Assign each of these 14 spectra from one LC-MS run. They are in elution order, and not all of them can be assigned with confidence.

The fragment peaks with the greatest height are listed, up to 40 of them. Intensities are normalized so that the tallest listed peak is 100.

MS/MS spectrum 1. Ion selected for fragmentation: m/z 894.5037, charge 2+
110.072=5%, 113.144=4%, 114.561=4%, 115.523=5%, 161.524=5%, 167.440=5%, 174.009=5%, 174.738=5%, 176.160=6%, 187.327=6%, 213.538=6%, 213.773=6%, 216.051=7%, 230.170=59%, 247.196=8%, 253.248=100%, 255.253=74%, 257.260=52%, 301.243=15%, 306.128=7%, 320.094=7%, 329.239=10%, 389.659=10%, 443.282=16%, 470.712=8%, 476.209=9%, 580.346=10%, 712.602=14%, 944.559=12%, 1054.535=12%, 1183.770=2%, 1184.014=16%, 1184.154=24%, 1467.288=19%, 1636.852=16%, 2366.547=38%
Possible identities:
1. [+229.1629]-VNHTYPLSEAAK[+229.1629] [highly likely, 90%]
Calculated monoisotopic mass: 1786.9983 Da
Error: -3.1 ppm
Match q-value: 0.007
From protein: Probable quinone oxidoreductase (KIW84_076259, A0A9D4VXP2)
Species: Pisum sativum
Residues the ladder does not order: T4-Y5, P6-K12
Fragment matches: intact tag = 230.170 | b2 = 443.282 | a1 = 301.243 | y7 = 944.559 | b1 = 329.239 | b3 = 580.346 | immonium H = 110.072

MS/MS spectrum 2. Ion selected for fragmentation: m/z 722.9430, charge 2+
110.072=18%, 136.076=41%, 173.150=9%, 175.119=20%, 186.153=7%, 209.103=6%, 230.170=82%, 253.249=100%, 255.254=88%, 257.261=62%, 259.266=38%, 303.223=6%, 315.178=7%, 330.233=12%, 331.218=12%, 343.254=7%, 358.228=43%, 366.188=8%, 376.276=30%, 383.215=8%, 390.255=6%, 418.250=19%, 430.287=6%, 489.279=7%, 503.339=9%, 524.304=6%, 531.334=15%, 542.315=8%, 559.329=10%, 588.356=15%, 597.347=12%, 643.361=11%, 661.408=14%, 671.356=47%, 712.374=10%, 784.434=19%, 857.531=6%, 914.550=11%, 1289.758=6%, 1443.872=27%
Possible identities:
1. [+229.1629]-TSLGPVGLDK[+229.1629] [almost certain, 99%]
Calculated monoisotopic mass: 1443.8703 Da
Error: +0.8 ppm
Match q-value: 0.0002
From protein: T-complex protein 1 subunit alpha (KIW84_071694, A0A9D4VIY4)
Species: Pisum sativum
Residues the ladder does not order: P5-V6, G7-D9
Fragment matches: intact tag = 230.170 | y1 = 376.276 | b2 = 418.250 | b4 = 588.356 | b3 = 531.334 | y4 = 661.408 | b1 = 331.218 | y7 = 914.550 | a3 = 503.339 | a1 = 303.223 | a2 = 390.255 | y6 = 857.531

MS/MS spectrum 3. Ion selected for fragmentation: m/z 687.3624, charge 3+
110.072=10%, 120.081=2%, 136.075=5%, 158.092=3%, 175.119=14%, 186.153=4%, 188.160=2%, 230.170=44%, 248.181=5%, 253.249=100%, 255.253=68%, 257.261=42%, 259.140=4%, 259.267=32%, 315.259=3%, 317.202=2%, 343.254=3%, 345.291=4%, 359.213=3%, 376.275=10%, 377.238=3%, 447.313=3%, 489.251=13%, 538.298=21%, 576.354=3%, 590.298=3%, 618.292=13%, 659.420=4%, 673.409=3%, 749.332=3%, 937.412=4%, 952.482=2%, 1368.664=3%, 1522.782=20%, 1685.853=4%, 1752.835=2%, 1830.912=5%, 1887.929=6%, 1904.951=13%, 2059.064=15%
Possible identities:
1. [+229.1629]-SGDEMTSLK[+229.1629]DYVTR [almost certain, 99%]
Calculated monoisotopic mass: 2059.0662 Da
Error: -0.4 ppm
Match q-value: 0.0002
Residues the ladder does not order: G2-D3, T6-S7, L8-D10, V12-T13
Fragment matches: intact tag = 230.170 | y4 = 538.298 | b10 = 1522.782 | y1 = 175.119 | b4 = 618.292 | b3 = 489.251 | immonium Y = 136.075 | y2-NH3 = 259.140 | b11 = 1685.853 | b7 = 937.412 | y1-NH3 = 158.092 | b5 = 749.332 | a4 = 590.298 | SLK[+229.1629]D internal = 673.409 | b1 = 317.202

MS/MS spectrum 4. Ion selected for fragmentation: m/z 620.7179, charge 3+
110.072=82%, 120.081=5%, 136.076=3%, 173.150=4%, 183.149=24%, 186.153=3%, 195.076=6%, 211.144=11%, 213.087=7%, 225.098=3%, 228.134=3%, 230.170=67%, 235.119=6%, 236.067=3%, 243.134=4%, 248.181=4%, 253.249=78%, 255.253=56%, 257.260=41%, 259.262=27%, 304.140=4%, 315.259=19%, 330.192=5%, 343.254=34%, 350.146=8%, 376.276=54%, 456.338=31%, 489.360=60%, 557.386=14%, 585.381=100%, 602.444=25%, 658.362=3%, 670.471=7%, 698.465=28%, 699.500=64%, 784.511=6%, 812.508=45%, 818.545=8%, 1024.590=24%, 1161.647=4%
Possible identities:
1. [+229.1629]-ILEINPDHPIIK[+229.1629] [almost certain, 99%]
Calculated monoisotopic mass: 1859.1286 Da
Error: +1.7 ppm
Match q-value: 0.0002
From protein: Histidine kinase/HSP90-like ATPase domain-containing protein (KIW84_022757, A0A9D4YFN9)
Species: Pisum sativum
Residues the ladder does not order: P6-D7
Fragment matches: b3 = 585.381 | immonium H = 110.072 | intact tag = 230.170 | y4 = 699.500 | y2 = 489.360 | y1 = 376.276 | b5 = 812.508 | b1 = 343.254 | b2 = 456.338 | b4 = 698.465 | y3 = 602.444 | b7 = 1024.590 | PI-CO internal = 183.149 | a1 = 315.259 | a3 = 557.386 | PI internal = 211.144 | PDH internal = 350.146 | PD internal = 213.087 | a4 = 670.471 | HP internal = 235.119 | a5 = 784.511 | LE internal = 243.134 | b8 = 1161.647 | IN internal = 228.134

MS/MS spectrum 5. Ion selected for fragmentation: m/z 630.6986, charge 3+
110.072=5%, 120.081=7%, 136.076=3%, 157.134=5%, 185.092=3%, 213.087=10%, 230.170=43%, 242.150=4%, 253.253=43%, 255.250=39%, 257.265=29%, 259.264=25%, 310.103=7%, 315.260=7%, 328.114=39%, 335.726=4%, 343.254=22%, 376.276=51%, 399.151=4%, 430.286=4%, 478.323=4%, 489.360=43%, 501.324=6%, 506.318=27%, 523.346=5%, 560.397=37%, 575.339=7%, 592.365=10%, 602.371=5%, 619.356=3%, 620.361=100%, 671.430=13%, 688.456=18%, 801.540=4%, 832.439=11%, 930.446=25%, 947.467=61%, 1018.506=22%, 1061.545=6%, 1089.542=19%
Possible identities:
1. [+229.1629]-LYNPDDAALQALK[+229.1629] [almost certain, 99%]
Calculated monoisotopic mass: 1889.0664 Da
Error: +4.0 ppm
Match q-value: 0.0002
From protein: glucan endo-1,3-beta-D-glucosidase (KIW84_074120, A0A9D4VQH9)
Species: Pisum sativum
Residues the ladder does not order: P4-D5
Fragment matches: b3 = 620.361 | b6 = 947.467 | y1 = 376.276 | y2 = 489.360 | intact tag = 230.170 | PDD internal = 328.114 | y3 = 560.397 | b2 = 506.318 | b6-NH3 = 930.446 | b7 = 1018.506 | b1 = 343.254 | b8 = 1089.542 | y4 = 688.456 | y4-NH3 = 671.430 | b5 = 832.439 | PD internal = 213.087 | a3 = 592.365 | a1 = 315.260 | a8 = 1061.545 | LQ internal = 242.150 | y5 = 801.540 | PDDA internal = 399.151 | a2 = 478.323 | immonium Y = 136.076 | PD-CO internal = 185.092

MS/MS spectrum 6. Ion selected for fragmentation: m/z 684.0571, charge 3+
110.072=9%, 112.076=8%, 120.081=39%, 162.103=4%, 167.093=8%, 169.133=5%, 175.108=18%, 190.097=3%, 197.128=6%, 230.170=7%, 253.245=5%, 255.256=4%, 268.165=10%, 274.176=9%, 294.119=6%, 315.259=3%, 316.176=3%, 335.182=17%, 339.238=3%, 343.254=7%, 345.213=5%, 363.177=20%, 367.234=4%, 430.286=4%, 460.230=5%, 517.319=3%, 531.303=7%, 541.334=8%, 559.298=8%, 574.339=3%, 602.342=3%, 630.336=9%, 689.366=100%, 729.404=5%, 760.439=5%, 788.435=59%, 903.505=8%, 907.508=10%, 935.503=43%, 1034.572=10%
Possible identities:
1. [+229.1629]-DSVIGFSVNVPGTTAK[+229.1629] [about even, 60%]
Fragment matches: b7 = 935.503 | immonium F = 120.081 | b8 = 1034.572 | a7 = 907.508 | intact tag = 230.170 | b3 = 531.303 | y13(2+) = 760.439 | y2-NH3 = 430.286

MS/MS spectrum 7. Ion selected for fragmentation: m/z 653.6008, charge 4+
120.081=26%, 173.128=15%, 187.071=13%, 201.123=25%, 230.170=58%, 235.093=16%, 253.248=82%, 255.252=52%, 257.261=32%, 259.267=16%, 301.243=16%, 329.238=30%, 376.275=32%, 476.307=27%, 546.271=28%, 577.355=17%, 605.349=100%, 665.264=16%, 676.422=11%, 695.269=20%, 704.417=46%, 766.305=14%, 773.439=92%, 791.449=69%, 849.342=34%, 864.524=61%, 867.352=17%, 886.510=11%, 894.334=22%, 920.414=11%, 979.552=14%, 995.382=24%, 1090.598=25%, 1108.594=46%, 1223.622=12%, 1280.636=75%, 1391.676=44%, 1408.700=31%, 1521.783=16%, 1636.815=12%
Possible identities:
1. [+229.1629]-VFEVSLADLQGDEDNAFRK[+229.1629] [almost certain, 99%]
Calculated monoisotopic mass: 2610.3695 Da
Error: +1.7 ppm
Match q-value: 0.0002
From protein: Small ribosomal subunit protein eS1 (KIW84_046421, A0A9D5AY71)
Species: Pisum sativum
Residues the ladder does not order: L6-A7, N15-R18
Fragment matches: b3 = 605.349 | b5-H2O = 773.439 | y9 = 1280.636 | b5 = 791.449 | y5 = 864.524 | intact tag = 230.170 | y7 = 1108.594 | b4 = 704.417 | y10-NH3 = 1391.676 | y1 = 376.275 | y10 = 1408.700 | b1 = 329.238 | y12(3+) = 546.271 | b2 = 476.307 | immonium F = 120.081 | SL internal = 201.123 | b8 = 1090.598 | a3 = 577.355 | y11 = 1521.783 | a1 = 301.243 | SL-CO internal = 173.128 | y6 = 979.552 | AD internal = 187.071 | y8 = 1223.622 | y12 = 1636.815 | a4 = 676.422

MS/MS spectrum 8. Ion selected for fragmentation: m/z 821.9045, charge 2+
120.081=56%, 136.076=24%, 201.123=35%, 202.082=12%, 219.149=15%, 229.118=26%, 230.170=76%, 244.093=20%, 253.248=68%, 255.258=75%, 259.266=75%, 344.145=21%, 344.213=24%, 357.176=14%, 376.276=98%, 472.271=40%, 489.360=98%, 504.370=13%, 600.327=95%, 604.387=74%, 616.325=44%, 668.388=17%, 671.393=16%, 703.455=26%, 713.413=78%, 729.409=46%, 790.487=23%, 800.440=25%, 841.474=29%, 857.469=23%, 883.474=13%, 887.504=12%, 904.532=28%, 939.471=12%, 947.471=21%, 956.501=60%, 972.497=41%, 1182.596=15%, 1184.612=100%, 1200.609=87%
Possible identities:
1. [+229.1629]-QELAEM[+15.9949]IFQSAM [highly likely, 90%]
Calculated monoisotopic mass: 1641.7945 Da
Error: -0.0 ppm
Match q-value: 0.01
From protein: Xylose isomerase (KIW84_040385, A0A9D4XA28)
Species: Pisum sativum
Residues the ladder does not order: Q1-A4, I7-M12
Fragment matches: intact tag = 230.170 | immonium F = 120.081 | b5 = 800.440 | b6 = 947.471 | b4 = 671.393 | b6-CH4SO = 883.474

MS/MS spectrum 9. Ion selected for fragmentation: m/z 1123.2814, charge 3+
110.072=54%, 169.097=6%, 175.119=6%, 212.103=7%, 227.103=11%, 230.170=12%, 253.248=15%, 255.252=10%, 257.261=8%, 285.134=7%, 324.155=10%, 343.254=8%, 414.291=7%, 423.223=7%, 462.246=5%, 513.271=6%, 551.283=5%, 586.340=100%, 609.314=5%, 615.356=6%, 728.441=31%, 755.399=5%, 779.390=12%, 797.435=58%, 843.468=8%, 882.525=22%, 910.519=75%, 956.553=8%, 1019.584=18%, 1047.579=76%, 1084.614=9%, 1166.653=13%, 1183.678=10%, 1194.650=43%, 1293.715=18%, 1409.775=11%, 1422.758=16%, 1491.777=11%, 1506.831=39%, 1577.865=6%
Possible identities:
1. [+229.1629]-LAGDPNLHFVESPALAPPEVQIDIALQQR [about even, 50%]
2. [+229.1629]-LAGDPNLHFVESPALAPPEVQIDLALQQR [about even, 50%]
Leucine and isoleucine cannot be told apart here.
Fragment matches, assuming the first: b4 = 586.340 | b8 = 1047.579 | b7 = 910.519 | b6 = 797.435 | immonium H = 110.072 | b9 = 1194.650 | y13 = 1506.831 | y6 = 728.441 | a7 = 882.525 | a8 = 1019.584 | b10 = 1293.715 | b11 = 1422.758 | y10-NH3 = 1166.653 | intact tag = 230.170 | y12 = 1409.775 | b12-H2O = 1491.777 | PE internal = 227.103 | PPE internal = 324.155 | y10 = 1183.678 | y9 = 1084.614 | b1 = 343.254 | y8 = 956.553 | y7 = 843.468 | PPEV internal = 423.223 | PN internal = 212.103 | HF internal = 285.134 | b2 = 414.291 | y5 = 615.356 | y14 = 1577.865 | y1 = 175.119 | PA internal = 169.097 | PPEVQ internal = 551.283 | PNLH internal = 462.246 | PNLHF internal = 609.314 | b12(2+) = 755.399

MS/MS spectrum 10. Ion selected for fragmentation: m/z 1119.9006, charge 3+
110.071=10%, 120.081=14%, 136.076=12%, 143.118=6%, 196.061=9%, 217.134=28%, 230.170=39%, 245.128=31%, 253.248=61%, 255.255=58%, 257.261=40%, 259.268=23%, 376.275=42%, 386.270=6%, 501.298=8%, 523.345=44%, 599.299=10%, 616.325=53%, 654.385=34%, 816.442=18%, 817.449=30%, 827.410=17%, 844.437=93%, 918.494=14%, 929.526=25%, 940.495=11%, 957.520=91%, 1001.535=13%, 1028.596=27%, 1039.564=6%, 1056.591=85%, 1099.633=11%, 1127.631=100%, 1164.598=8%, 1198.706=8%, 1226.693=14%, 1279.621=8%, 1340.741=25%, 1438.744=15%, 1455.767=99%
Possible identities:
1. [+229.1629]-RDDVELVAVNDPFITTDYM[+15.9949]TYMFK[+229.1629] [almost certain, 99%]
Calculated monoisotopic mass: 3356.6714 Da
Error: +2.5 ppm
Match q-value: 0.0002
Residues the ladder does not order: V4-E5, P12-M19
Fragment matches: b8 = 1127.631 | b11 = 1455.767 | b5 = 844.437 | b6 = 957.520 | b7 = 1056.591 | b3 = 616.325 | y2 = 523.345 | y1 = 376.275 | intact tag = 230.170 | y3 = 654.385 | PF internal = 245.128 | y4 = 817.449 | PF-CO internal = 217.134 | a7 = 1028.596 | a6 = 929.526 | b10 = 1340.741 | a5 = 816.442 | b5-NH3 = 827.410 | b11-NH3 = 1438.744 | immonium F = 120.081 | b9 = 1226.693 | y5 = 918.494 | y6-CH4SO = 1001.535 | immonium Y = 136.076 | b6-NH3 = 940.495 | a8 = 1099.633 | b3-NH3 = 599.299 | y7-CH4SO = 1164.598 | b2 = 501.298 | a9 = 1198.706 | y8-CH4SO = 1279.621 | b7-NH3 = 1039.564 | b1 = 386.270

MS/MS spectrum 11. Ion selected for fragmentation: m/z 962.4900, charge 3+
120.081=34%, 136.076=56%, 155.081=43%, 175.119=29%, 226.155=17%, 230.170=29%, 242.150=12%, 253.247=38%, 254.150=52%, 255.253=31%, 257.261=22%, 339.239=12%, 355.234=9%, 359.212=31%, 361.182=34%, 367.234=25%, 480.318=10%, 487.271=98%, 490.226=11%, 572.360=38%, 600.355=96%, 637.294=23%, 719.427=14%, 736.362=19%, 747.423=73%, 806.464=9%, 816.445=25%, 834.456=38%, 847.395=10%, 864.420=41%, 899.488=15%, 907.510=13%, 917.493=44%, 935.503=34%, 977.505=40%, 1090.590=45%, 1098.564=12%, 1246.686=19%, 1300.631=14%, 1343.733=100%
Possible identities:
1. [+229.1629]-EQIFSTYSDNQPGVLIQVFEGER [almost certain, 99%]
Calculated monoisotopic mass: 2884.4446 Da
Error: +1.2 ppm
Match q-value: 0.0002
Residues the ladder does not order: S8-D9, N10-Q11, G13-V14, G21-E22
Fragment matches: y12 = 1343.733 | b2 = 487.271 | b3 = 600.355 | b4 = 747.423 | immonium Y = 136.076 | PGV internal = 254.150 | y9 = 1090.590 | b6-H2O = 917.493 | PG internal = 155.081 | y7 = 864.420 | y8 = 977.505 | b5 = 834.456 | a3 = 572.360 | y3 = 361.182 | immonium F = 120.081 | b6 = 935.503 | b1 = 359.212 | y1 = 175.119 | intact tag = 230.170 | PGVL internal = 367.234 | b5-H2O = 816.445 | y5 = 637.294 | y6 = 736.362 | y11 = 1246.686 | b9 = 1300.631 | a4 = 719.427 | a6 = 907.510 | b7 = 1098.564 | QI internal = 242.150 | y4 = 490.226 | PGVLI internal = 480.318 | y7-NH3 = 847.395 | LIQ internal = 355.234 | a5 = 806.464

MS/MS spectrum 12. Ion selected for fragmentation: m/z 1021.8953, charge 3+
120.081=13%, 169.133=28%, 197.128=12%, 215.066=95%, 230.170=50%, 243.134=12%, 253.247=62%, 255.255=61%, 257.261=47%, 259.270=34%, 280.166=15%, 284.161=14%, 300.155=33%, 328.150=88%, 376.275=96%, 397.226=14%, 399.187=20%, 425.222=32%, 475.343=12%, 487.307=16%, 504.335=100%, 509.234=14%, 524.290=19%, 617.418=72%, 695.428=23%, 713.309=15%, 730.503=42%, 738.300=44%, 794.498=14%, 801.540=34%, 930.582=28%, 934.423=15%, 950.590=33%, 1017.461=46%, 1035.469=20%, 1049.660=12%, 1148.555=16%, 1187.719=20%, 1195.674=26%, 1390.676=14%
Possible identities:
1. [+229.1629]-ETC[+45.9877]EPVTIIETPPMVVVGVVGYVK[+229.1629] [highly likely, 90%]
From protein: 60S ribosomal protein L3 (KIW84_065169, A0A9D4WFY5)
Species: Pisum sativum
Fragment matches: y1 = 376.275 | ETP internal = 328.150 | intact tag = 230.170 | b7-H2O = 1017.461 | b4 = 738.300 | y7 = 950.590 | PPMV internal = 425.222 | y4 = 695.428 | b7 = 1035.469 | PPMVV internal = 524.290 | b8 = 1148.555 | b6 = 934.423 | b10 = 1390.676 | y5 = 794.498 | y8 = 1049.660 | y2 = 475.343

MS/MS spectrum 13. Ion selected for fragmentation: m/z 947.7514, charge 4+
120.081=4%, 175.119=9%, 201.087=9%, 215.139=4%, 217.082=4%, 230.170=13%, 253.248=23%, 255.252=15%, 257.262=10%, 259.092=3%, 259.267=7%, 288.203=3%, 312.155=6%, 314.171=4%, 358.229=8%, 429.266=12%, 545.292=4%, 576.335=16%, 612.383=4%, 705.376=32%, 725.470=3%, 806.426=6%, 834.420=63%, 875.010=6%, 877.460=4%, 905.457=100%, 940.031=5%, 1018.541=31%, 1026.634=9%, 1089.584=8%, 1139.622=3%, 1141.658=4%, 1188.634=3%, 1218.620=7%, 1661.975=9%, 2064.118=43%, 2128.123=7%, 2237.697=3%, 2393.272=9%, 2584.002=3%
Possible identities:
1. [+229.1629]-QAFEEAIAELDTLGEESYK[+229.1629]DSTLIM[+15.9949]QLLR [highly likely, 90%]
Calculated monoisotopic mass: 3786.9643 Da
Error: +3.2 ppm
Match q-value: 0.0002
From protein: 14-3-3-like protein B (KIW84_051569, A0A9D5AG37)
Species: Pisum sativum
Residues the ladder does not order: L10-L13, G14-L27
Fragment matches: b6 = 905.457 | b5 = 834.420 | y16-CH4SO = 2064.118 | b4 = 705.376 | b7 = 1018.541 | b3 = 576.335 | intact tag = 230.170 | b2 = 429.266 | y9-CH4SO = 1026.634 | y1 = 175.119 | y12-CH4SO = 1661.975 | EA internal = 201.087 | y19-CH4SO = 2393.272 | b8 = 1089.584 | b1 = 358.229 | b9 = 1218.620 | y16 = 2128.123 | a5 = 806.426 | immonium F = 120.081 | a6 = 877.460 | y5-CH4SO = 612.383 | DT internal = 217.082 | y10-CH4SO = 1141.658 | EAI internal = 314.171 | TL internal = 215.139 | EE internal = 259.092 | y2 = 288.203 | y6-CH4SO = 725.470 | y10-NH3 = 1188.634

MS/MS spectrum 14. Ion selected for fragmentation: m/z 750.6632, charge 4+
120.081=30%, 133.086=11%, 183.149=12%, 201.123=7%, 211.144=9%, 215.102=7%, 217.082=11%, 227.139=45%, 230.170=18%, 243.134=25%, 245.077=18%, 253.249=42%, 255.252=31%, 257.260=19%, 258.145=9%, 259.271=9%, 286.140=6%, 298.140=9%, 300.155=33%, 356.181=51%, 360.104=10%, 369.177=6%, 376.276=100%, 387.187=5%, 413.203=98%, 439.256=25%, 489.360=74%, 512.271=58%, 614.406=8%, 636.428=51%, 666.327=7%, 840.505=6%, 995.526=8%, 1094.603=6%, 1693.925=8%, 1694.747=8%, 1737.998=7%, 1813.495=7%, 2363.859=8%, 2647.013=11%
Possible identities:
1. [+42.0106]-ALEGVLLGMGNPLLDISAVVDEDFLK[+229.1629] [highly likely, 90%]
Calculated monoisotopic mass: 2998.6140 Da
Error: +3.2 ppm
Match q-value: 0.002
From protein: Adenosine kinase (KIW84_061963, A0A9D5A7P3)
Species: Pisum sativum
Residues the ladder does not order: A1-L2, L6-V19, D21-D23
Fragment matches: y1 = 376.276 | b4 = 413.203 | y2 = 489.360 | b5 = 512.271 | b3 = 356.181 | y3 = 636.428 | b2 = 227.139 | LEG internal = 300.155 | immonium F = 120.081 | PLLD internal = 439.256 | LE internal = 243.134 | DE internal = 245.077 | intact tag = 230.170 | PL-CO internal = 183.149 | DE-CO internal = 217.082 | DED internal = 360.104 | SAV internal = 258.145 | PL internal = 211.144 | y6 = 995.526 | IS internal = 201.123 | VD internal = 215.102 | y7 = 1094.603 | EGV internal = 286.140 | DISA internal = 387.187

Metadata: The origin of the sample is Lathyrus oleraceus subsp. oleraceus. Sample conditions: material: seed protein isolate. The digestion used trypsin. MS used: Q Exactive.